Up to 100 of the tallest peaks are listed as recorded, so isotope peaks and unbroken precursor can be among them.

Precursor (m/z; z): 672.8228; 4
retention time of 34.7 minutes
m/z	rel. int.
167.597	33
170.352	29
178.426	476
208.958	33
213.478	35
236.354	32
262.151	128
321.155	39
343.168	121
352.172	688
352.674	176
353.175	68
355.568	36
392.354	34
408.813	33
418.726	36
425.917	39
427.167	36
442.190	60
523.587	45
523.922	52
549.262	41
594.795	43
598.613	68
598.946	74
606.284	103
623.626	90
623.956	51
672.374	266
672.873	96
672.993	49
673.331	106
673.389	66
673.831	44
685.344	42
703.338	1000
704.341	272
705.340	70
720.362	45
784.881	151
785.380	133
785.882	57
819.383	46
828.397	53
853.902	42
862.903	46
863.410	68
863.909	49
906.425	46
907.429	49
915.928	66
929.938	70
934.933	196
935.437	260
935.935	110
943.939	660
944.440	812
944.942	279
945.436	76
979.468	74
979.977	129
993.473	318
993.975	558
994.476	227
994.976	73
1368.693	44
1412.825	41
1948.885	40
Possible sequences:
* HLRKYTYNYEAESSSGVPGTADSR (0.90)
Modifications: none
Precursor error: +1.7 ppm
Share of listed intensity explained: 74%
Backbone bonds with an ion: 8 of 23
Protein: Apolipoprotein B-100 (APOB, P04114)
Protein's organism: Homo sapiens
Order not shown by the fragments: H1-A11, S14-G16, T20-D22, S23-R24
Identified fragments: 262.151 = y2; 343.168 = y7-H2O++; 352.172 = y7++; 352.674 = y7++ 13C; 353.175 = y7++ 13C2; 523.587 = b12+++; 523.922 = b12+++ 13C; 549.262 = y5; 606.284 = y6; 703.338 = y7; 704.341 = y7 13C; 705.340 = y7 13C2; 720.362 = b11++; 784.881 = b12++; 785.380 = b12++ 13C; 785.882 = b12++ 13C2; 819.383 = b13-H2O++; 828.397 = b13++; 862.903 = b14-H2O++; 863.410 = b14-H2O++ 13C; 863.909 = b14-H2O++ 13C2; 906.425 = b15-H2O++; 934.933 = b16-H2O++; 935.437 = b16-H2O++ 13C; 935.935 = b16-H2O++ 13C2; 943.939 = b16++; 944.440 = b16++ 13C; 944.942 = b16++ 13C2; 945.436 = b16++ 13C3; 993.473 = b17++; 993.975 = b17++ 13C; 994.476 = b17++ 13C2; 994.976 = b17++ 13C3

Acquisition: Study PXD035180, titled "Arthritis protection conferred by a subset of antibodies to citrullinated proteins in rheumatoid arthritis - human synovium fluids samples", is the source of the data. Taxon: Homo sapiens. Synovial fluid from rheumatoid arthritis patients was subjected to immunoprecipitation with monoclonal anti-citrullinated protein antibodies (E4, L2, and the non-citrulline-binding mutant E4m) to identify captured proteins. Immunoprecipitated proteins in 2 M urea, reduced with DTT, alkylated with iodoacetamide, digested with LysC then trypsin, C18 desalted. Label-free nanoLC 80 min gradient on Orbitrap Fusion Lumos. Sample conditions: material: synovial fluid, immunoprecipitated; clinical group: rheumatoid arthritis. The peptides come from proteins digested with trypsin. How were the spectra acquired? On Orbitrap Fusion Lumos, using HCD.